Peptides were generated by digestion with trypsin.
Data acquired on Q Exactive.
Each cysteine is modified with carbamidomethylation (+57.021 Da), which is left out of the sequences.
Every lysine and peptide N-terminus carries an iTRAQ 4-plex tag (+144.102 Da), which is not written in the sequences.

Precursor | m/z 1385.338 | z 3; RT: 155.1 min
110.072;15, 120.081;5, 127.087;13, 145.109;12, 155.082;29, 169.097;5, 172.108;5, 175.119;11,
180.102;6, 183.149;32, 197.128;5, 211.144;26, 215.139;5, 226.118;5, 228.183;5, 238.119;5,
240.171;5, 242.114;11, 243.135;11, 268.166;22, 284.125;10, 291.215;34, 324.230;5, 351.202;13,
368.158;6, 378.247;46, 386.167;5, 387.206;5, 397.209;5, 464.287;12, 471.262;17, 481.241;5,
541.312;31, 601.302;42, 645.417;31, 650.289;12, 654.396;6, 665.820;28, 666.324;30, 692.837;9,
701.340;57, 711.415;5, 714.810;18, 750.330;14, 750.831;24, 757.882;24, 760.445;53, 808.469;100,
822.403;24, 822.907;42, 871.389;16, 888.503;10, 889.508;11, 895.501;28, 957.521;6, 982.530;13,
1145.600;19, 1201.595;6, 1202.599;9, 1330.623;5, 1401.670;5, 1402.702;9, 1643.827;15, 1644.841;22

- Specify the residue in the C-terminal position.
  K, lysine.

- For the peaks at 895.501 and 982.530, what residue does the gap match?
  Gap 87.029: serine (S), residue mass 87.032.

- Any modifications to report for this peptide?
  Yes, it carries phosphorylation on S6 and oxidation on M19.

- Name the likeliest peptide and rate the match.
  KLDDQS[+79.9663]EDEALELEGPLIM[+15.9949]PGSGSIYSSPGLYSK - 0.99

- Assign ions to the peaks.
  * 127.087 = int. GP-CO
* 145.109 = tag ion
* 155.082 = int. GP
* 183.149 = int. PL-CO
* 211.144 = int. PL
* 215.139 = int. LE-CO
* 242.114 = int. PGS
* 243.135 = int. LE
* 268.166 = int. GPL
* 284.125 = int. EGP
* 291.215 = y1
* 324.230 = int. PLI
* 378.247 = y2
* 386.167 = int. PGSGS
* 397.209 = int. LEGP
* 471.262 = int. PLIM[+15.9949]
* 541.312 = y3
* 601.302 = b8-H3PO4(2+)
* 645.417 = b3
* 650.289 = b8(2+)
* 654.396 = y4
* 665.820 = b9-H3PO4(2+)
* 666.324 = b9-H3PO4(2+) isotope
* 701.340 = b10-H3PO4(2+)
* 711.415 = y5
* 714.810 = b9(2+)
* 750.330 = b10(2+)
* 750.831 = b10(2+) isotope
* 757.882 = b11-H3PO4(2+)
* 760.445 = b4
* 808.469 = y6
* 822.403 = b12-H3PO4(2+)
* 822.907 = b12-H3PO4(2+) isotope
* 871.389 = b12(2+)
* 888.503 = b5
* 889.508 = b5 isotope
* 895.501 = y7
* 957.521 = b6-H3PO4
* 982.530 = y8
* 1145.600 = y9
* 1201.595 = b8-H3PO4
* 1401.670 = b10-H3PO4
* 1643.827 = y15
* 1644.841 = y15 isotope

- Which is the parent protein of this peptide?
  Fermitin family homolog 2 (Fermt2, Q8CIB5), residues 154 to 187.